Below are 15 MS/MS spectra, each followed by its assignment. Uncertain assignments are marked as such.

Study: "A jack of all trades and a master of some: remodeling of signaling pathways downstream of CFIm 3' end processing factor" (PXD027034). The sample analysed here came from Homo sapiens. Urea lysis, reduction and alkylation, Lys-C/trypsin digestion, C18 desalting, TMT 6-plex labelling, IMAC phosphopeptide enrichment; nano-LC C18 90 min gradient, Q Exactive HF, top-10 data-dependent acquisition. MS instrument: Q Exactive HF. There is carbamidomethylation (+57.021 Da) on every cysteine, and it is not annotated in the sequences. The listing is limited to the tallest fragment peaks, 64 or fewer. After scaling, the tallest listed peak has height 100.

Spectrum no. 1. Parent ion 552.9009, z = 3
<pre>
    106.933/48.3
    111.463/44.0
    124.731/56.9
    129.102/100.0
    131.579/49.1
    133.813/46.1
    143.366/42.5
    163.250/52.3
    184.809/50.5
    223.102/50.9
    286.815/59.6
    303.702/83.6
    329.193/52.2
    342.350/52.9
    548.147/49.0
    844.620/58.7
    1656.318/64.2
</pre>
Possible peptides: unassigned

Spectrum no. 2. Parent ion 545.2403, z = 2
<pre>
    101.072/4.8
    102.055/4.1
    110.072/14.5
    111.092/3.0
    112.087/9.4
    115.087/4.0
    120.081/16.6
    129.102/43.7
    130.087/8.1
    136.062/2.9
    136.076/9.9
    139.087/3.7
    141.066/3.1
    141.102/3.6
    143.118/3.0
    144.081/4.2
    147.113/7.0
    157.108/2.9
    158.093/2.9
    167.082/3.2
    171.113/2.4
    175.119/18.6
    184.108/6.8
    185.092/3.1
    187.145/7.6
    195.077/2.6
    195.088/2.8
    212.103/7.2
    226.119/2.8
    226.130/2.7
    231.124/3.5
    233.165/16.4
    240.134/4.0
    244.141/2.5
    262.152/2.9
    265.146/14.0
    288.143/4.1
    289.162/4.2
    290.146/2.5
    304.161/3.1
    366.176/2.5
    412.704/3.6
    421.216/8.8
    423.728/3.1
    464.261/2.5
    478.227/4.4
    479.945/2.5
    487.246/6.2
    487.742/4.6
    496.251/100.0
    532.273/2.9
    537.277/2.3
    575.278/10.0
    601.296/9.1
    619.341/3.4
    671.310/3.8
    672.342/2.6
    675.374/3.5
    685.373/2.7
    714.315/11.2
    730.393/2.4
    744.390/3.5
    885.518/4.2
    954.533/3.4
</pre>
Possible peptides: {"IFS[Phospho]SRDER": "55%", "IFSS[Phospho]RDER": "45%"}
These differ only in where the modification sits.
Assignments for the leading candidate: 102.055 is E immonium, 112.087 is R-17 immonium, 120.081 is F immonium, 157.108 is y1-18, 158.093 is y1-17, 175.119 is y1, 233.165 is a2, 288.143 is y4^2, 304.161 is y2, 366.176 is y6-98^2, 496.251 is precursor-98^2, 575.278 is y4, 671.310 is b5

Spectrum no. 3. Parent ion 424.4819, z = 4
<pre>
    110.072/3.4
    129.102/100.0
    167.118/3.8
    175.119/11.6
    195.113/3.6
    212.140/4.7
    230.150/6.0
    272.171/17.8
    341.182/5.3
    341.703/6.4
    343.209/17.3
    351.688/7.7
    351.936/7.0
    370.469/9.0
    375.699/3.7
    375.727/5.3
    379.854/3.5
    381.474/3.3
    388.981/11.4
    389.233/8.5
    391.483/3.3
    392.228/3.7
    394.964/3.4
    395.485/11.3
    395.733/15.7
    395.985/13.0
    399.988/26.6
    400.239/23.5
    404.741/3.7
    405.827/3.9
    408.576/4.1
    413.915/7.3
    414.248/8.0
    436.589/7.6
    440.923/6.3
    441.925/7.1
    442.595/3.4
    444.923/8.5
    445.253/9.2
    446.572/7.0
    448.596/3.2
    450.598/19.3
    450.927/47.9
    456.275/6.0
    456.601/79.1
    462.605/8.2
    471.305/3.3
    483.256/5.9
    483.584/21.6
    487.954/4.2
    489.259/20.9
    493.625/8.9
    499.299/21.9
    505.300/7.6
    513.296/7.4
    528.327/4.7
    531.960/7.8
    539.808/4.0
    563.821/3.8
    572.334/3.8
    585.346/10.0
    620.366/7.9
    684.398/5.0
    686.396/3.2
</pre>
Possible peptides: not identified

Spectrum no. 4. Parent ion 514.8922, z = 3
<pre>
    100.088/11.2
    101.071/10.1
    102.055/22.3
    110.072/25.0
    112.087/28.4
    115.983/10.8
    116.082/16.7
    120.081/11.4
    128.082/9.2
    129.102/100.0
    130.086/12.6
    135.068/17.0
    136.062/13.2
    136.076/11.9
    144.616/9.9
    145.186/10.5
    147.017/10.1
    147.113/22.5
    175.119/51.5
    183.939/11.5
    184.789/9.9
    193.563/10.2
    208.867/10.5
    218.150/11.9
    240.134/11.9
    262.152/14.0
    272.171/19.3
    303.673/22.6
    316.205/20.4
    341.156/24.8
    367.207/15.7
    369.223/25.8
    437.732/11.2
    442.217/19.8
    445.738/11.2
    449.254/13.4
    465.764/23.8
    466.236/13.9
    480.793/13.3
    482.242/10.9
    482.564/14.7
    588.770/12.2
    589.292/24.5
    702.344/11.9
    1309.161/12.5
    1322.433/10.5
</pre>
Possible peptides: none found

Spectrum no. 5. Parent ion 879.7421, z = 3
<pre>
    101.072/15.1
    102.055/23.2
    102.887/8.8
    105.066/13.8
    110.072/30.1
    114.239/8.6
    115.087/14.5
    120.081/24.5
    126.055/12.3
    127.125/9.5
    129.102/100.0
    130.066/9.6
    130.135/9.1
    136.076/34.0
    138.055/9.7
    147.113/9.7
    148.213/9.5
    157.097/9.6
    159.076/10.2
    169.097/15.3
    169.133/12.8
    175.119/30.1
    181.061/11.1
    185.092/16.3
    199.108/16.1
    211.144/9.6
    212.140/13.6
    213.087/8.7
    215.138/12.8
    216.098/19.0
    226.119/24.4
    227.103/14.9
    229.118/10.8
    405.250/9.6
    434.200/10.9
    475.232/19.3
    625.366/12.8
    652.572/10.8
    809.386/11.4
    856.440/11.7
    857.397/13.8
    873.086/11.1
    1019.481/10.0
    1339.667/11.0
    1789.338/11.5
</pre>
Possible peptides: no reliable match

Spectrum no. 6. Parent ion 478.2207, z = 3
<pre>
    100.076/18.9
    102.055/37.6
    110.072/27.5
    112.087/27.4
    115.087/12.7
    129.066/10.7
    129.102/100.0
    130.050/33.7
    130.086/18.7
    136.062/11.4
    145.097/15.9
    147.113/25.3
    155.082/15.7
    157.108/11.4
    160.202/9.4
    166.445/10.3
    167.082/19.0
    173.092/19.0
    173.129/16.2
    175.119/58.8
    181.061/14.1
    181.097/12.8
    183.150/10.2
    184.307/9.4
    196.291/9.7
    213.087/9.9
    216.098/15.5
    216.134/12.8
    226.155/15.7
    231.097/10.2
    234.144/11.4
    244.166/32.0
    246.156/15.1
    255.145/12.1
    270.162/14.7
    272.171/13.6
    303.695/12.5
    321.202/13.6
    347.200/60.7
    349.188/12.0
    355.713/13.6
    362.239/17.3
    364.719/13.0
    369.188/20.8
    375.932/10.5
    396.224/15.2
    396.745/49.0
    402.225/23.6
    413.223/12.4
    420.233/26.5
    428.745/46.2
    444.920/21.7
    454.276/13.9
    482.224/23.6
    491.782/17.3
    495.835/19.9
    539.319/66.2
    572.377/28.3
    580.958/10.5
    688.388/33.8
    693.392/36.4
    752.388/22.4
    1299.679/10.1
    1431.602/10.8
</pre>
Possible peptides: unknown

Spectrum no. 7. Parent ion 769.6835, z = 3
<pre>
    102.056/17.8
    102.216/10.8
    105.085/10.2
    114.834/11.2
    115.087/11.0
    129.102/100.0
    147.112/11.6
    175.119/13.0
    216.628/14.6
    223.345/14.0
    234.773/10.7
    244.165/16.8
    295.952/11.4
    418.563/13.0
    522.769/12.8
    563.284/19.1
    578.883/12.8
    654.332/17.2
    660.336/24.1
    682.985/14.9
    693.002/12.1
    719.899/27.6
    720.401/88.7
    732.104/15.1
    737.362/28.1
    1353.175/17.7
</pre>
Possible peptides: no reliable match

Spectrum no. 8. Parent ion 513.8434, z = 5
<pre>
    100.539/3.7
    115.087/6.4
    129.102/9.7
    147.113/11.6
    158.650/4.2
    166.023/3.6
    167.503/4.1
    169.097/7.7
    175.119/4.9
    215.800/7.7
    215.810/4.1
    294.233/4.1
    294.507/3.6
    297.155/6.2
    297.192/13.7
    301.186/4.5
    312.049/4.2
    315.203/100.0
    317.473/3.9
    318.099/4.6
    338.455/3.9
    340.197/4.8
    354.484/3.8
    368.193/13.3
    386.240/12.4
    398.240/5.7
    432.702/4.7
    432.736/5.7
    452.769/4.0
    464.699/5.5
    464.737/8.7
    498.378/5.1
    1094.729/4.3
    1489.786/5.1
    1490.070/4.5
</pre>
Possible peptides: unassigned

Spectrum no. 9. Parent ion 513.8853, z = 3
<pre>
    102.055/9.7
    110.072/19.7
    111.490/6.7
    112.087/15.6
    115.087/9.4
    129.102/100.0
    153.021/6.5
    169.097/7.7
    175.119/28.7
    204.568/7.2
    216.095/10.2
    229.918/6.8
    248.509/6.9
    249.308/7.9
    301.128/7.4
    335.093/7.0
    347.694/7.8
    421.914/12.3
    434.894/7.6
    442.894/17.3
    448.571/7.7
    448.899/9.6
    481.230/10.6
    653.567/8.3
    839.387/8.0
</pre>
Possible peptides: unknown

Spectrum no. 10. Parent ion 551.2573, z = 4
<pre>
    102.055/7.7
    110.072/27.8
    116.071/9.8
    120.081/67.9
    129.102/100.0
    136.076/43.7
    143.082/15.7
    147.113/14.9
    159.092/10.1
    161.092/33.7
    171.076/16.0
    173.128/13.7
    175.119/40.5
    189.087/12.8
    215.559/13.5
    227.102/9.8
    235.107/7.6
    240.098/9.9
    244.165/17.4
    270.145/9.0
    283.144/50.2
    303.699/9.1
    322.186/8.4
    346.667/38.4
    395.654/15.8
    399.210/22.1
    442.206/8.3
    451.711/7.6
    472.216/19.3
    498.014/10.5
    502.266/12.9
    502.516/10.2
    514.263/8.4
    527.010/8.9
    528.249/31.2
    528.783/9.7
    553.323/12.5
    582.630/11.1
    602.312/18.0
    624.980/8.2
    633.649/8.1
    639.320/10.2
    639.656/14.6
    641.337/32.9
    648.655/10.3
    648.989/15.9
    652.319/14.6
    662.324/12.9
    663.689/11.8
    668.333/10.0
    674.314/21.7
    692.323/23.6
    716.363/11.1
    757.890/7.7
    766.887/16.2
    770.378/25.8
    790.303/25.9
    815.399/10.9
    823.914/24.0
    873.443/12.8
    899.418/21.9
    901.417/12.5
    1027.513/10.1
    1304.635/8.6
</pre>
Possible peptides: {"TSS[Phospho]TVNTKFEKEELESHR": "35%", "TS[Phospho]STVNTKFEKEELESHR": "30%", "TSST[Phospho]VNTKFEKEELESHR": "25%", "T[Phospho]SSTVNTKFEKEELESHR": "5%"}
These differ only in where the modification sits.
Assignments for the leading candidate: 102.055 is E immonium, 110.072 is H immonium, 120.081 is F immonium, 161.092 is a2, 171.076 is b2-18, 175.119 is y1, 189.087 is b2, 399.210 is y3, 514.263 is y8^2, 528.249 is y4, 582.630 is y14^3, 641.337 is y5, 716.363 is y11^2, 757.890 is y12-18^2, 766.887 is y12^2, 770.378 is y6, 815.399 is y13-17^2, 823.914 is y13^2, 873.443 is y14^2, 1027.513 is y8

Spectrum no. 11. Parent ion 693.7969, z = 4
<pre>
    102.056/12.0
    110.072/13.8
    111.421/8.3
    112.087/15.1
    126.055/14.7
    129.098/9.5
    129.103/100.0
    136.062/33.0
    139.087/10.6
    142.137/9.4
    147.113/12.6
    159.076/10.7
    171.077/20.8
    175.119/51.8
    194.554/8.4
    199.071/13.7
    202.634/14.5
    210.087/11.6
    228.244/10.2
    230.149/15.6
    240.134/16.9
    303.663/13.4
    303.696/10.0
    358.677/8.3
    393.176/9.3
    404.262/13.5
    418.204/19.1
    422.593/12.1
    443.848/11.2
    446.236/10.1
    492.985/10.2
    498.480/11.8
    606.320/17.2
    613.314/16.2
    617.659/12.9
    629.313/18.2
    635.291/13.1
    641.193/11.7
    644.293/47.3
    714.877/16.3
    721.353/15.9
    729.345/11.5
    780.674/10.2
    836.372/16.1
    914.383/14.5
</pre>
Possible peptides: no peptide assigned

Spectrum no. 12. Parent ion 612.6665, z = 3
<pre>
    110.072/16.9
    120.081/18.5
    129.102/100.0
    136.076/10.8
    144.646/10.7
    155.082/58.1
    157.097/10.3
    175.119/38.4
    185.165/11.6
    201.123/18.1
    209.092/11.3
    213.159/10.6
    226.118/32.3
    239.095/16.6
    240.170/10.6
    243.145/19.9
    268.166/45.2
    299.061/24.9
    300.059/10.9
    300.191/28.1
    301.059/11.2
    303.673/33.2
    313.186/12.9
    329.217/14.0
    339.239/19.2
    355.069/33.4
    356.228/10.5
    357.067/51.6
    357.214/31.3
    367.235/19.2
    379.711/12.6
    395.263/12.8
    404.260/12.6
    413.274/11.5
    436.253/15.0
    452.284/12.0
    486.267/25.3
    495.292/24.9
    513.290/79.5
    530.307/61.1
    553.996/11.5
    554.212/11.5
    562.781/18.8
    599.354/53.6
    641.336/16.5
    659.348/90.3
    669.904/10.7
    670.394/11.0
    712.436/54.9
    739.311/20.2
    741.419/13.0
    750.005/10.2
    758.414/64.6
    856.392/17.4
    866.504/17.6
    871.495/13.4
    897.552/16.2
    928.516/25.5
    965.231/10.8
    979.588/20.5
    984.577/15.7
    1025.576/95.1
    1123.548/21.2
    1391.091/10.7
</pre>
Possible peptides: none found

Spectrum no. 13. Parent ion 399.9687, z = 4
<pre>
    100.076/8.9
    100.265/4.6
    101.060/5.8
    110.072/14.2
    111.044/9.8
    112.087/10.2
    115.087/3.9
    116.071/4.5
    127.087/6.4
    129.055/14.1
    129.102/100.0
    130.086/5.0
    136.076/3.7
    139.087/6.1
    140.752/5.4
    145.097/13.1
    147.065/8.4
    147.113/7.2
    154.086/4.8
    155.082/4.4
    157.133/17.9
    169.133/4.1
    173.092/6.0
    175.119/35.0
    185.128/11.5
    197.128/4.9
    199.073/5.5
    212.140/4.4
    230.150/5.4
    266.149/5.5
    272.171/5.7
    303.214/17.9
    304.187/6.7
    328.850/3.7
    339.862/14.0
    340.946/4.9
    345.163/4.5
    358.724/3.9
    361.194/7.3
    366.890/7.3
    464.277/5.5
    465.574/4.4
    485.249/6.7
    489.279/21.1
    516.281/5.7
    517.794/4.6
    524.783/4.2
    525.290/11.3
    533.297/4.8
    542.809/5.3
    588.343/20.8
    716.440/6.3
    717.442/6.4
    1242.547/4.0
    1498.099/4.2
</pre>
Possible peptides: unassigned

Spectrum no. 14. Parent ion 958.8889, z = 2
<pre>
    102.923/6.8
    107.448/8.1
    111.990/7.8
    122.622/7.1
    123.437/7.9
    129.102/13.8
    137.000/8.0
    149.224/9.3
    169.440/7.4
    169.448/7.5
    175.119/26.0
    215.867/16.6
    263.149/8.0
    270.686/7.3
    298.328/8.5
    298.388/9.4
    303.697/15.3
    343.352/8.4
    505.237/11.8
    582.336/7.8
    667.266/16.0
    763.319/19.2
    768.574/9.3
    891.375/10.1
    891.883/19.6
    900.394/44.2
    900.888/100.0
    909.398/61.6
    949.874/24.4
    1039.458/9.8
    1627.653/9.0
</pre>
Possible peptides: unknown

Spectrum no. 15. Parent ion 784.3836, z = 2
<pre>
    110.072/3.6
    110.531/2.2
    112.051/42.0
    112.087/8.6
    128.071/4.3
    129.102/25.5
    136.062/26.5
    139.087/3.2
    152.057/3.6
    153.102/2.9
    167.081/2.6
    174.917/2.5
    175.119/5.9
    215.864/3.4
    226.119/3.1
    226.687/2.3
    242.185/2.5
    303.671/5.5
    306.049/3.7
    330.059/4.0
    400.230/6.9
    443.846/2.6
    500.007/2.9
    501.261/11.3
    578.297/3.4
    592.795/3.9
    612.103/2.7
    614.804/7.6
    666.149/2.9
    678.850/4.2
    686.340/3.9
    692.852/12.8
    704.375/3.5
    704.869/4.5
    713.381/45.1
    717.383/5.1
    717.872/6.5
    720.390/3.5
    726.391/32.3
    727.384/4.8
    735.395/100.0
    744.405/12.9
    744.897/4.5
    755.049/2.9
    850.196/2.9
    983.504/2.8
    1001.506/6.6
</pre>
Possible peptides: not identified